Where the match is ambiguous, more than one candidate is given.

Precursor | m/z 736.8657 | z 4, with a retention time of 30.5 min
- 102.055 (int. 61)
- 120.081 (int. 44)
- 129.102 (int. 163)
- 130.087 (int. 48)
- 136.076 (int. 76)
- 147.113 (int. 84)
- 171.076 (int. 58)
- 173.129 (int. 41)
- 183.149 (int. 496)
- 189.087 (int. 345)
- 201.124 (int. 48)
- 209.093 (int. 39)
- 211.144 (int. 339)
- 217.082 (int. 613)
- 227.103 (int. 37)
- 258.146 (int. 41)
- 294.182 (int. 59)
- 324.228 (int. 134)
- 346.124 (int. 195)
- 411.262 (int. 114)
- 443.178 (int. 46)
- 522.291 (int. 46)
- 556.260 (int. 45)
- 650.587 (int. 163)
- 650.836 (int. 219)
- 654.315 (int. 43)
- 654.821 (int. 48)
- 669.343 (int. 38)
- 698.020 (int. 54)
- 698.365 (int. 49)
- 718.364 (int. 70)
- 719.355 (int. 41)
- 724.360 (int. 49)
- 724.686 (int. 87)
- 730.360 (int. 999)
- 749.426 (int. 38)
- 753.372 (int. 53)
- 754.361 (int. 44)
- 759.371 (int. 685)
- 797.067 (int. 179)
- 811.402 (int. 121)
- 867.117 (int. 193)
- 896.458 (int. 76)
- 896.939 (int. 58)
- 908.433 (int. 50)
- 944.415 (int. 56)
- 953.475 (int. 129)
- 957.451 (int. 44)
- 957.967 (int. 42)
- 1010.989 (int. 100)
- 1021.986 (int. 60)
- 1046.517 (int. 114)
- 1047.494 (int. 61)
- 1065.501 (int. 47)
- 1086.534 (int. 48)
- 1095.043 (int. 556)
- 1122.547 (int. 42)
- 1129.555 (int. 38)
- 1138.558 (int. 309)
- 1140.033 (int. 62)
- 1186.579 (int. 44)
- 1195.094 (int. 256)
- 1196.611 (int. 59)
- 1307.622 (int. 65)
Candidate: SEEPILSPADNGIWKGEEQDRFAVEK
Conf.: very high
Close rivals: none in contention
Formula: C129H198N34O45
Neutral mass: 2943.434 Da
Order not fixed by the main ion series: S1-E2, G12-I13, G16-D20, R21-E25
Interpreted peaks:
147.11 → y1
749.43 → y6
1307.62 → y11
654.32 → y11²⁺
718.36 → y12²⁺
811.40 → y13²⁺
896.46 → y15²⁺
953.48 → y16²⁺
1010.99 → y17²⁺
1046.52 → y18²⁺
698.02 → y18³⁺
1095.04 → y19²⁺
730.36 → y19³⁺
1138.56 → y20²⁺
759.37 → y20³⁺
1195.09 → y21²⁺
797.07 → y21³⁺
867.12 → y23³⁺
650.59 → y23⁴⁺
217.08 → b2
346.12 → b3
443.18 → b4
556.26 → b5
669.34 → b6
129.10 → y1-H2O
130.09 → y1-NH3
258.15 → y2-H2O
1086.53 → y19-NH3²⁺
1129.56 → y20-H2O²⁺
1186.58 → y21-NH3²⁺
189.09 → a2
173.13 → int LS-CO
183.15 → int PI-CO
201.12 → int LS
209.09 → int EP-H2O
211.14 → int PI
227.10 → int EP
324.23 → int PIL
411.26 → int PILS
102.06 → immonium E
120.08 → immonium F
650.84 → y23⁴⁺ iso1
654.82 → y11²⁺ iso1

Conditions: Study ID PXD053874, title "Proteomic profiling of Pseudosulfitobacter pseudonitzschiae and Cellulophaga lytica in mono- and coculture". The study covers Cellulophaga lytica and Pseudosulfitobacter pseudonitzschiae. Recorded for this sample: material: cells from agar colonies; medium: RMAR agar (1.2% agar). Digestion protease: trypsin. The instrument was Orbitrap Exploris 480, and the fragmentation method was HCD.